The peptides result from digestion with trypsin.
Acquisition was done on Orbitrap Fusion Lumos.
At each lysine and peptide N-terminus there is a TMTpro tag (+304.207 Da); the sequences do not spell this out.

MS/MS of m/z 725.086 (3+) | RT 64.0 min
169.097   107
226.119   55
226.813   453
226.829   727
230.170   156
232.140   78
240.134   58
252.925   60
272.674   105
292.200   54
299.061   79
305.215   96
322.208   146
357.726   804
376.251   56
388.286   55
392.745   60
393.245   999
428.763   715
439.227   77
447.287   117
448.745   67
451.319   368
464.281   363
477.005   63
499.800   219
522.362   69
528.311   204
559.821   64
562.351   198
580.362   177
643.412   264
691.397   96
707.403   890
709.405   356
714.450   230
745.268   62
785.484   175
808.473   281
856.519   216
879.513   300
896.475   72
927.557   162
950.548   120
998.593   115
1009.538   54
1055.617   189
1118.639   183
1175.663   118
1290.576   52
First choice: AAPVAAAAAGPAAAVEEK (prob. 99%)
Modifications: only the fixed ones | Molecular formula: C84[13C]14H163N21[15N]4O29 | Matched intensity: 37% | Bond coverage: 15 of 17 | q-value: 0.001 | Protein's organism: Bdellovibrio bacteriovorus | Observed mass: 2172.236 Da
Fragment assignments: 451.319 y1, 580.362 y2, 709.405 y3, 808.473 y4, 879.513 y5, 950.548 y6, 1118.639 y8, 559.821 y8 2+, 1175.663 y9, 376.251 b1, 447.287 b2, 643.412 b4, 714.450 b5, 785.484 b6, 856.519 b7, 927.557 b8, 998.593 b9, 1055.617 b10, 562.351 y2-H2O, 691.397 y3-H2O, 226.119 AGP internal, 240.134 PAA internal, 305.215 whole tag